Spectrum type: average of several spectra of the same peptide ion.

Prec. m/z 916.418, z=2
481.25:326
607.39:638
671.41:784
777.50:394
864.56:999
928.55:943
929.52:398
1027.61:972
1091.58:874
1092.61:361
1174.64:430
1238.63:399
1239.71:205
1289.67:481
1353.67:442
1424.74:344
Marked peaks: 671.41 (y5), 928.55 (y8 +SAV), 1091.58 (y9 +Y), 1238.63 (y10 +F), 1353.67 (y11 +D), 1424.74 (y12 +A), 929.52 (y8 M+1), 1092.61 (y9 M+1), 1239.71 (y10 M+1)
Putative IDs: {"IMYADFYSAVYDM[Oxidation]VK": "probable, 90%"}
Modified residues: oxidation on M13 | Formula: C85H122N16O25S2 | Calculated mass: 1830.8208 Da | Bond coverage: 6 of 14

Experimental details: Sample source (organism): Zea mays. MS/MS fragmentation: HCD. MS2 resolution: low (0.5 m/z tolerance).